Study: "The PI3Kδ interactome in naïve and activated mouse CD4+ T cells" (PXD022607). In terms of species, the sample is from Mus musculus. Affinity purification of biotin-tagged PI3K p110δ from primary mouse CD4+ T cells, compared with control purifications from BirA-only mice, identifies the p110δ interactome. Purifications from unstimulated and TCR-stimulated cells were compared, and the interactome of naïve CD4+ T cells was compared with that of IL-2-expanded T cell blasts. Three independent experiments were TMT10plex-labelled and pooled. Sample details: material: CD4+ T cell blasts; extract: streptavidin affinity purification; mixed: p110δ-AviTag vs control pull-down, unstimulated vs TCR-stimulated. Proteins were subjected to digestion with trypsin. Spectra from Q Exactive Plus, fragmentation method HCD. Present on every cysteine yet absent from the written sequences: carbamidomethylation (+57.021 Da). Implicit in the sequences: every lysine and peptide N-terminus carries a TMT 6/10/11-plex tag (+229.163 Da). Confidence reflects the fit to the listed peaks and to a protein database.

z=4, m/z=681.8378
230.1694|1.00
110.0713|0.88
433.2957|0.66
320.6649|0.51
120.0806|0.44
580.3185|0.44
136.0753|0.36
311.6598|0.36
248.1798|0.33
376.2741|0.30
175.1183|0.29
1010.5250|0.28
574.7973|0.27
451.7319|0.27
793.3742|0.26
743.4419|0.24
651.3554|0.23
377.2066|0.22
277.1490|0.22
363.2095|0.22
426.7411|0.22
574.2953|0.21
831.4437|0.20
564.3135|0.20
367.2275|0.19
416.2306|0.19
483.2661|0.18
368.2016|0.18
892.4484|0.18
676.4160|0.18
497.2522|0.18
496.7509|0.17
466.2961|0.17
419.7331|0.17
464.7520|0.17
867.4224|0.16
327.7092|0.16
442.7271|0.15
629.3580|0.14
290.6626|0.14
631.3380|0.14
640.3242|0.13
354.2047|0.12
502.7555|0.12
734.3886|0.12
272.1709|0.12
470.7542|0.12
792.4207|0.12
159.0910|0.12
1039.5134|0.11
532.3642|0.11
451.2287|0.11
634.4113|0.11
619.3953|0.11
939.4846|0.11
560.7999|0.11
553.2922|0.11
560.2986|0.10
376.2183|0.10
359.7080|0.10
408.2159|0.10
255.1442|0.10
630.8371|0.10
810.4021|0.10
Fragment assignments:
ion	m/z
y1 +R	175.1183
y2 +P	272.1709
y4 +PN	483.2661
y5 +P	580.3185
y5(2+)	290.6626
y6 +A	651.3554
y9(2+) +PPM[+15.9949]	496.7509
b1 +H	367.2275
b2 +V	466.2961
b3 +Y	629.3580
b4 +Y	792.4207
b5 +F	939.4846
b6 +A	1010.5250
b7(2+) +H	574.2953
b8(2+) +L	630.8371
y2-17	255.1442
y3-18	368.2016
y7-64	734.3886
y8-64	831.4437
y9-64(2+)	464.7520
imm(H)	110.0713
imm(F)	120.0806
imm(Y)	136.0753
imm(W)	159.0910
whole tag	230.1694
y9(2+)+i	497.2522
b7(2+)+i	574.7973
b8(2+)+i	631.3380
Proposed peptides:
1) HVYYFAHLWDGNPPM[+15.9949]APPNPR - almost certain, 99%
Molecular formula: C125[13C]4H179N32[15N]O31S
Calculated mass: 2723.3270 Da
Precursor error: -1.8 ppm
Taxon: Mus musculus
Order taken from the database: W9-N12, P13-M15, P18-N19